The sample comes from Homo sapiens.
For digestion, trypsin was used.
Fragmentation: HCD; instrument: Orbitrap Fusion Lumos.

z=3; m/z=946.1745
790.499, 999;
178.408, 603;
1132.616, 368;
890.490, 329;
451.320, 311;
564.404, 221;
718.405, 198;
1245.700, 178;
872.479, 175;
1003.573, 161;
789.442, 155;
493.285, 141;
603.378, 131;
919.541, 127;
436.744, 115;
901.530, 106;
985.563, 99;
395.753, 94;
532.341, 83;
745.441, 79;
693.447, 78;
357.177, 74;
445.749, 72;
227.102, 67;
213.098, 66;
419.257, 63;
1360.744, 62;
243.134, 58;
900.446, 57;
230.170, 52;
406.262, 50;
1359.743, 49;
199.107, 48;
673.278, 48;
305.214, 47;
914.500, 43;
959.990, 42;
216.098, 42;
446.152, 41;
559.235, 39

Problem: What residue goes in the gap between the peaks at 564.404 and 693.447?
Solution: With a residue mass of 129.043, glutamate (E) matches the gap of 129.043.

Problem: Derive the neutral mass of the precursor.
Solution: 2835.502 Da, found by subtracting 1.00728 from the m/z and multiplying the difference by 3.

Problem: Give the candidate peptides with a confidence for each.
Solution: (+304.21)-NLADATIEINTDDNLEPELK(+304.21) (confident, 99%)

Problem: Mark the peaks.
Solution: 451.320 y1 | 564.404 y2 | 693.447 y3 | 790.499 y4 | 395.753 y4++ | 919.541 y5 | 419.257 b1 | 532.341 b2 | 603.378 b3 | 718.405 b4 | 789.442 b5 | 890.490 b6 | 1003.573 b7 | 1132.616 b8 | 1245.700 b9 | 1359.743 b10 | 901.530 y5-H2O | 872.479 b6-H2O | 985.563 b7-H2O | 199.107 int EP-CO | 216.098 int NT | 227.102 int EP | 243.134 int IE | 357.177 int EIN | 446.152 int NTDD | 305.214 intact tag | 1360.744 b10 isotope

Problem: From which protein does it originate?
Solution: von Willebrand factor A domain-containing protein 8 (VWA8, A3KMH1), residues 701 to 720.

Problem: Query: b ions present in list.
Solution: b1, b2, b3, b4, b5, b6, b7, b8, b9 and b10.

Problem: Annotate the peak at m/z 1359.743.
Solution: That's b10 at m/z 1359.743, in other words the first 10 residues (NLADATIEIN), charge 1+.

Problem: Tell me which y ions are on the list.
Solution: y1, y2, y3, y4 and y5.